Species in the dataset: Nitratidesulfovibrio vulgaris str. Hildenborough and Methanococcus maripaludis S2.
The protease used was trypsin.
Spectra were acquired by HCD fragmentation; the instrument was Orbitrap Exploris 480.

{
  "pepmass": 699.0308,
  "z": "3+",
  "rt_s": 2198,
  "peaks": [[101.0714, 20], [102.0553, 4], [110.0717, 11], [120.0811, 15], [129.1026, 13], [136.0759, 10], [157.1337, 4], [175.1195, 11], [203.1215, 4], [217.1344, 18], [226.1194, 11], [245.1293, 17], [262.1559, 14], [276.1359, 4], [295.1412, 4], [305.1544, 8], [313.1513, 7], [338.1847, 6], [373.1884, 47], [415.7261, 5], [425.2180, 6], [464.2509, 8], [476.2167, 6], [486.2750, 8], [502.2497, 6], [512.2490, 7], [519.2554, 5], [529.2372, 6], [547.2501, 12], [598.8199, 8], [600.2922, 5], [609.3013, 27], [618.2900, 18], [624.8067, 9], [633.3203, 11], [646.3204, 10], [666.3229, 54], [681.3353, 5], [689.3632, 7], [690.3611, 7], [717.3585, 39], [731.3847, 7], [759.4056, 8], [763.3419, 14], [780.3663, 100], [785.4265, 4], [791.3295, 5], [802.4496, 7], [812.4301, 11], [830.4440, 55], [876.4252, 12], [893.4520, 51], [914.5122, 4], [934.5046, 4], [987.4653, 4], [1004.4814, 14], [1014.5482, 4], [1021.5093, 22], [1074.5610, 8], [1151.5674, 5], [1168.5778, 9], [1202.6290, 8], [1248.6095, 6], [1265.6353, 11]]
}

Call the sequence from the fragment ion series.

A precursor at m/z 699.0308 with charge 3+ means a neutral mass of 2094.071 Da.

We read the y series from the C-terminus, starting from water plus a proton (19.018):
y1 175.1195: +156.1017 = R
y2 338.1847: +163.0652 = Y
y3 425.2180: +87.0333 = S
y4 512.2490: +87.0310 = S
y5 609.3013: +97.0523 = P
y6 666.3229: +57.0216 = G
y7 780.3663: +114.0434 = N
y8 893.4520: +113.0857 = L/I
y9 1021.5093: +128.0573 = Q
y10 1168.5778: +147.0685 = F
y11 1265.6353: +97.0575 = P
From the last y ion to the whole peptide (MH+): 829.44 = an unassigned stretch

Starting from a proton (1.007), the b series reads from the N-terminus:
b ion 547.2501: +546.2428 = an unassigned stretch
b ion 618.2900: +71.0399 = A
b ion 717.3585: +99.0685 = V
b ion 830.4440: +113.0855 = L/I
b ion 1074.5610: +244.1170 = possibly F + P, or L/I + M (order not shown)
b ion 1202.6290: +128.0680 = Q

What the steps support is [gap 546.2428]AVLPFQLNGPSSYR; they leave the rest open. Leu and Ile weigh the same, so both are written L.

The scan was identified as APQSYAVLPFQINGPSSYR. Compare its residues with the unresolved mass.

546.2428: APQSY, 546.244 by calculation
The whole peptide comes to 2094.053 Da, against 2094.071 measured.

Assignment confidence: very strong, 99%
Ions assigned: y(7) = 780.3663; b(8) = 830.4440; y(6) = 666.3229; y(8) = 893.4520; PFQ internal = 373.1884; b(7) = 717.3585; y(5) = 609.3013; y(9) = 1021.5093; imm. Q = 101.0714; PF-CO internal = 217.1344; b(6) = 618.2900; PF internal = 245.1293; imm. F = 120.0811; y(7)-NH3 = 763.3419; y(9)-NH3 = 1004.4814; b(5) = 547.2501; y(8)-NH3 = 876.4252; PQ internal = 226.1194; y(1) = 175.1195; b(8)-H2O = 812.4301; y(11) = 1265.6353; y(11)^2 = 633.3203; imm. Y = 136.0759; PQSYAV internal = 646.3204; y(11)-NH3^2 = 624.8067; y(10) = 1168.5778; b(10) = 1074.5610; b(11) = 1202.6290; y(5)^2 = 305.1544; LPFQ internal = 486.2750; a(8) = 802.4496; y(4) = 512.2490; PQS internal = 313.1513; a(7) = 689.3632; y(2) = 338.1847; y(9)-H2O^2 = 502.2497; y(11)-NH3 = 1248.6095; PQSY internal = 476.2167; y(3) = 425.2180; b(5)-H2O = 529.2372; a(5) = 519.2554; PQS-H2O internal = 295.1412; FQ internal = 276.1359